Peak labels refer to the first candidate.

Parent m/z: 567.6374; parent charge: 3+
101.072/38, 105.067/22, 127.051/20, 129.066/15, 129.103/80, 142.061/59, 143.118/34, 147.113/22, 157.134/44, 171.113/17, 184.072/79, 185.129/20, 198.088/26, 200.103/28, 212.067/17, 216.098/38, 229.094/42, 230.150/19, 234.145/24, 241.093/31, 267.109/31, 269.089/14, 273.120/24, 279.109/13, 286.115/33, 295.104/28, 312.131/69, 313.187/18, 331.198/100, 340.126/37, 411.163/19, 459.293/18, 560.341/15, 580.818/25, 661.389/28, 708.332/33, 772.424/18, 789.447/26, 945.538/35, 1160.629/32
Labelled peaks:
- y1 +K, 147.113
- y2 +S, 234.145
- y3 +P, 331.198
- y4 +K, 459.293
- y4^2, 230.150
- y5 +T, 560.341
- y6 +T, 661.389
- y7 +Q, 789.447
- y9 +GV, 945.538
- y11 +SQ, 1160.629
- y11^2, 580.818
- b2 +[Carbamidomethyl]-GN, 229.094
- b3 +G, 286.115
- y1-18, 129.103
- y3-18, 313.187
- y7-17, 772.424
- b2-17, 212.067
- b3-17, 269.089
- b4-17, 340.126
- b5-17, 411.163
- int. GA, 129.066
- int. AI-28, 157.134
- int. AI, 185.129
- int. SQ-18, 198.088
- int. GAA, 200.103
- int. SQ, 216.098
- int. SQG, 273.120
- immonium Q, 101.072
Top hit: [Carbamidomethyl]-GNGAAISQGVQTTKPSK (confidence 40%)

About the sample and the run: The sample is from Equus caballus. Sample details: material: synovial fluid; extract: native (no depletion). The digestion used trypsin. MS/MS acquired on Q Exactive.